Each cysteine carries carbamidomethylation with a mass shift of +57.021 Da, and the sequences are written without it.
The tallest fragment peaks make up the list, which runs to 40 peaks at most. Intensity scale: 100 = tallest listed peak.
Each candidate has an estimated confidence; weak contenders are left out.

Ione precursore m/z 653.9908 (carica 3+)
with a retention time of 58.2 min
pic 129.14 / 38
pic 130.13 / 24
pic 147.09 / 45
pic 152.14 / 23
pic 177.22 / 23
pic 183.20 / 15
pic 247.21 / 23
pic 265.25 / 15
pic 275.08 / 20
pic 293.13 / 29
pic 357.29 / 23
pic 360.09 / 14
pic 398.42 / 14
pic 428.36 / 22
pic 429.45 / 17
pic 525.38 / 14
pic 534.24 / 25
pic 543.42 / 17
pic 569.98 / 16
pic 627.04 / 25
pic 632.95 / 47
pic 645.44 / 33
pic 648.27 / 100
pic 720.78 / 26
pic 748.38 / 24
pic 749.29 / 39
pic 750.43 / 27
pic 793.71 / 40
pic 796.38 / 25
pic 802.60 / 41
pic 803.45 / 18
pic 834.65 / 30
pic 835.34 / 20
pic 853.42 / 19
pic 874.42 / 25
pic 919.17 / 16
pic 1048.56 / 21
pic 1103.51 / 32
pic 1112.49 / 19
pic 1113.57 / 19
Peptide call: (+42.01)-HLVENNVAM(+15.99)VHDDAPLK (prob. 80%)
Matched peaks:
129.14,y(1)-H2O
147.09,y(1)
152.14,a(1)
265.25,a(2)
275.08,b(2)-H2O
293.13,b(2)
357.29,y(3)
398.42,y(7)^2
428.36,y(4)
534.24,b(9)^2
543.42,y(5)
648.27,parent-H2O^3
720.78,y(13)^2
749.29,b(6)
802.60,b(14)^2
834.65,y(15)^2
1112.49,y(10)

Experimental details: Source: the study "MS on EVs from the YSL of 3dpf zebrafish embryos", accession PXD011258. The biological material was derived from Danio rerio. Sample details: material: extracellular vesicles. Proteins were cut into peptides with trypsin. Instrument: LTQ Orbitrap (fragmentation by HCD). Fragments were measured at unit resolution, so match them within 0.5 m/z.